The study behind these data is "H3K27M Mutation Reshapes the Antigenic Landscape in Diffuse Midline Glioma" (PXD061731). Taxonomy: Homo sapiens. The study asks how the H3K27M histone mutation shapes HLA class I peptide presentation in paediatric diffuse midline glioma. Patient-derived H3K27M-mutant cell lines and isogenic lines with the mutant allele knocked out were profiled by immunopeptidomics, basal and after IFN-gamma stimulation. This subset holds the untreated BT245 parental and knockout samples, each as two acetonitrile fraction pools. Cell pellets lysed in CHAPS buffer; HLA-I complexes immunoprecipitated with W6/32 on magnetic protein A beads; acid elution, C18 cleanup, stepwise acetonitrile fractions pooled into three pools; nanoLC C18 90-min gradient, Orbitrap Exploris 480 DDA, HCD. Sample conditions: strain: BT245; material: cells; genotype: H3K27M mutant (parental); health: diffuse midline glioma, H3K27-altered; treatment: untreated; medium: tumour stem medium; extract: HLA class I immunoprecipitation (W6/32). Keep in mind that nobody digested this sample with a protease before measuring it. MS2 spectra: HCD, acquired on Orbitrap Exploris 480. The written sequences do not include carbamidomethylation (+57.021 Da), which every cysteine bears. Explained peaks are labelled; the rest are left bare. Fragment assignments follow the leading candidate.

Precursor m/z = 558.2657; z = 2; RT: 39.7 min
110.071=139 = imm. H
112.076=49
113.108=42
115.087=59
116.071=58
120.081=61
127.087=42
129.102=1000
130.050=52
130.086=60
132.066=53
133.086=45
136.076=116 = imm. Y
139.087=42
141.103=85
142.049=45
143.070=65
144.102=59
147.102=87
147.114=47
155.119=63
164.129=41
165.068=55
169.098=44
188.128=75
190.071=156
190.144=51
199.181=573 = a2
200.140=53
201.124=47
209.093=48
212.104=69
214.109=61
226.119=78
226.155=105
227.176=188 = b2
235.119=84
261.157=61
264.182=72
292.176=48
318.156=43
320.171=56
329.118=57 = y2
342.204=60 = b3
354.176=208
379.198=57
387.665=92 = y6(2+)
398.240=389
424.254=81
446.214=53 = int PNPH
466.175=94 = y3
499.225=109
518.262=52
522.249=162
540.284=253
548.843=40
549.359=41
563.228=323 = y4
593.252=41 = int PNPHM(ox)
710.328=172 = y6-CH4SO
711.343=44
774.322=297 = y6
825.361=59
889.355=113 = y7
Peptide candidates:
  LLDPNPHM(ox)Y: very strong
Formula: C50H74N12O15S
Monoisotopic mass: 1114.5117 Da
Matched intensity: 33%
From protein: Regulator of G-protein signaling 17 (RGS17, Q9UGC6)
Residues: 163-171
Observed mass: 1114.517 Da
Order taken from the database: P4-N5, M8-Y9